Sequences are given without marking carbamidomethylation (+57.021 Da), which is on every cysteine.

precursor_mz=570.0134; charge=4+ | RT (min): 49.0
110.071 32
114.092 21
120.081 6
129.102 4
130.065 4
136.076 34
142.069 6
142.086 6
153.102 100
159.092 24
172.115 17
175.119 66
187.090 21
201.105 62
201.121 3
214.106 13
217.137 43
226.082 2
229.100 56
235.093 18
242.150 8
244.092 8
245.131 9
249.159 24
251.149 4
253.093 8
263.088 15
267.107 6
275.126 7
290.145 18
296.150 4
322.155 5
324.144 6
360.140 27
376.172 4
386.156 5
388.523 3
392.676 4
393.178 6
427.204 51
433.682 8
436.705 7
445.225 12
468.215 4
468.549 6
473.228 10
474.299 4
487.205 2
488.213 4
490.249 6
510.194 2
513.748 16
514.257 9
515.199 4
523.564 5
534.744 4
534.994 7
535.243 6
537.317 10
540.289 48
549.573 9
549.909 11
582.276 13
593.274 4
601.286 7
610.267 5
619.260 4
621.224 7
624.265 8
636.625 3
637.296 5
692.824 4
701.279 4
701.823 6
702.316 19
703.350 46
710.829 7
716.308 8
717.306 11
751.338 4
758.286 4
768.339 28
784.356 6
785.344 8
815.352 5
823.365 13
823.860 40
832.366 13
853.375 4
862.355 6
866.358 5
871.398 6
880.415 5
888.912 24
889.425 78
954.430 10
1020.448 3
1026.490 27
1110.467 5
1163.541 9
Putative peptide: (+42.01)-VPMMLQDQEHHWYLHDR - 99%
Modifications: acetylation on the N-terminus
Elemental formula: C101H145N29O28S2
Calculated mass: 2276.0255 Da
Mass error: -0.5 ppm
Matched intensity: 73%
Source protein: Kallistatin (SERPINA4, P29622)
Measured neutral mass: 2276.024 Da
Residues whose order the peaks leave open: P2-M3, Q8-E9
Peaks accounted for:
889.425,y(6)
175.119,y(1)
201.105,internal PM-CO
229.100,internal PM
427.204,y(3)
540.289,y(4)
703.350,y(5)
217.137,internal ML-CO
823.860,y(12)-NH3²⁺
136.076,Y immonium
110.071,H immonium
768.339,y(11)²⁺
1026.490,y(7)
360.140,internal PMM
159.092,W immonium
888.912,y(13)²⁺
114.092,a(1)
702.316,y(10)-NH3²⁺
235.093,internal MM-CO
290.145,y(2)
513.748,y(7)²⁺
263.088,internal MM
214.106,y(3)²⁺
832.366,y(12)²⁺
582.276,y(8)²⁺
823.365,y(12)-H2O²⁺
445.225,y(6)²⁺
473.228,internal PMML
954.430,y(14)²⁺
245.131,internal ML
1163.541,y(8)
244.092,internal QD
253.093,internal HD
624.265,internal HHWY
716.308,internal PMMLQD
242.150,internal LQ
601.286,internal PMMLQ
710.829,y(10)²⁺
275.126,internal HH
534.994,y(16)⁴⁺ M+1
436.705,y(6)-NH3²⁺
142.086,b(1)
267.107,internal EH
701.823,y(10)-H2O²⁺
535.243,y(16)⁴⁺ M+2
324.144,internal HW
296.150,internal HW-CO
534.744,y(16)⁴⁺
376.172,internal MML
488.213,internal MLQD
251.149,internal LH
636.625,y(14)³⁺
388.523,y(8)³⁺
510.194,internal DQEH
487.205,internal HWY

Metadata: The sample was prepared from Homo sapiens. Protease used: trypsin. Fragmentation was done with HCD.